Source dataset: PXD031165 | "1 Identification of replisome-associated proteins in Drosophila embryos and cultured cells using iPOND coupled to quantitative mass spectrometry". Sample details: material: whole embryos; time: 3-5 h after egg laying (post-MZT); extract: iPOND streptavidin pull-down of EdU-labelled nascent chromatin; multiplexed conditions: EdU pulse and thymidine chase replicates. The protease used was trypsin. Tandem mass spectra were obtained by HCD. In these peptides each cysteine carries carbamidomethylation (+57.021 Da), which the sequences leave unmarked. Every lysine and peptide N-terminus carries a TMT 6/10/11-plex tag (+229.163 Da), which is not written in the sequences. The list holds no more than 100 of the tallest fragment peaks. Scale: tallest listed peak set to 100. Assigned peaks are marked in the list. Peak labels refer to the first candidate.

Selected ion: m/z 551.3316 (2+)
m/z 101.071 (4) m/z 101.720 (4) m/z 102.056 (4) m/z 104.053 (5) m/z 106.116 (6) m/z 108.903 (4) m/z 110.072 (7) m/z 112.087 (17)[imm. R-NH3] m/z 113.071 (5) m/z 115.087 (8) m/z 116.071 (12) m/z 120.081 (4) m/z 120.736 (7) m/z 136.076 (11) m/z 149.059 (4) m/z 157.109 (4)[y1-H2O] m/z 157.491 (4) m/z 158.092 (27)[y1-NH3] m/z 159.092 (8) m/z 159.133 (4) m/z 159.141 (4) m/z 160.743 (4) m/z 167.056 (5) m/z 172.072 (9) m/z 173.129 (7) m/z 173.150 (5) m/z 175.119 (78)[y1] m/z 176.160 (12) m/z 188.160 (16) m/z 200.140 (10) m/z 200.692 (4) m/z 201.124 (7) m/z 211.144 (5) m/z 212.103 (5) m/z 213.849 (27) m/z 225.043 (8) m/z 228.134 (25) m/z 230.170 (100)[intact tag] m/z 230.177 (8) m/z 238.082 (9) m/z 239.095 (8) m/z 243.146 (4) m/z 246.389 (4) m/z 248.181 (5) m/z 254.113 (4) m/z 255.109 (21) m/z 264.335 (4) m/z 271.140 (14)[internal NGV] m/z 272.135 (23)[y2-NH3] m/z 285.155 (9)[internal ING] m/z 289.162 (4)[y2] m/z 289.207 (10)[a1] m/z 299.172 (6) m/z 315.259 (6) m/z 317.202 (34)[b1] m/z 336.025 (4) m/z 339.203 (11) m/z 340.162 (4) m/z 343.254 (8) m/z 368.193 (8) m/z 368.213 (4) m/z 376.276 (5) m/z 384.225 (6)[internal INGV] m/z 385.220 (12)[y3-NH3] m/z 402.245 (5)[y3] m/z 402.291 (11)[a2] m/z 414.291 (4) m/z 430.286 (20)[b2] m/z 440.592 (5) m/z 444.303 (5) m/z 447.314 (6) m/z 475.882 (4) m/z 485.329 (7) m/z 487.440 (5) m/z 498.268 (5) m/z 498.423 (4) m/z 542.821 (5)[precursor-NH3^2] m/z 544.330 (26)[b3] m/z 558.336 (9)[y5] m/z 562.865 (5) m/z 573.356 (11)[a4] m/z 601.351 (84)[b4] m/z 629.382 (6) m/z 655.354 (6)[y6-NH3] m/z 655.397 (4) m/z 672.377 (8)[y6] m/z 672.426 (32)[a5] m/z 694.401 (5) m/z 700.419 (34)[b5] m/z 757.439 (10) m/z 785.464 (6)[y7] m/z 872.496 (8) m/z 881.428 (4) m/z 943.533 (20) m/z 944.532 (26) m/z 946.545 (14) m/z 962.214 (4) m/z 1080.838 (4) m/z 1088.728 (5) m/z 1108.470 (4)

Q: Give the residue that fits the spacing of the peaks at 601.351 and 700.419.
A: The gap amounts to 99.068; the matching residue is valine (V) at residue mass 99.068.

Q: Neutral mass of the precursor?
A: 1100.649 Da; that is (m/z − 1.00728) times 2.

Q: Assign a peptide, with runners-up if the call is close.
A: SINGVLNR
Est. probability: 99%

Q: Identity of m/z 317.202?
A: m/z 317.202 is assigned as b1, that is, the first residue (S), charge 1+.

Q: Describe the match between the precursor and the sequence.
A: m/z calculated: 551.3325. Resulting error: -1.7 ppm.

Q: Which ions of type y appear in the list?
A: y1, y2, y3, y5, y6 and y7.